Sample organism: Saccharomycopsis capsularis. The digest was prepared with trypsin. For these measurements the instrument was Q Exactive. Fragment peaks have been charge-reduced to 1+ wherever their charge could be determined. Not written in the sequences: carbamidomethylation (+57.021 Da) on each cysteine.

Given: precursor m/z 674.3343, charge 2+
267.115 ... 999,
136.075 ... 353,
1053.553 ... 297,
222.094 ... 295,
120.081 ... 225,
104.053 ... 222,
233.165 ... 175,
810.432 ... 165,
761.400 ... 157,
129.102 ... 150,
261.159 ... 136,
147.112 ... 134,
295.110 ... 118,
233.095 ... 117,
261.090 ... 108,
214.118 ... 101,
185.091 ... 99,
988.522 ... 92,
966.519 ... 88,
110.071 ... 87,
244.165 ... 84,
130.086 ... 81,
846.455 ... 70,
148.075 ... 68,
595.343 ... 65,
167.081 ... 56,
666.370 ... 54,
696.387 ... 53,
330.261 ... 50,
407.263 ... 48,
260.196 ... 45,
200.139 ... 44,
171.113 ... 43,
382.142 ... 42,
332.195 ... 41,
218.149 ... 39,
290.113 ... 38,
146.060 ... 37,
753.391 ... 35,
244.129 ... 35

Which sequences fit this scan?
{"MYSGVNTSTFLK": "very high"}

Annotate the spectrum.
imm. M (104.053), imm. F (120.081), y1-H2O (129.102), y1-NH3 (130.086), imm. Y (136.075), y1 (147.112), int(VN) (214.118), int(FL-CO) (233.165), int(SGV) (244.129), y2 (260.196), int(FL) (261.159), a2 (267.115), b2 (295.110), b3 (382.142), y3 (407.263), y5 (595.343), y6 (696.387), y7 (810.432), y9 (966.519), y10 (1053.553)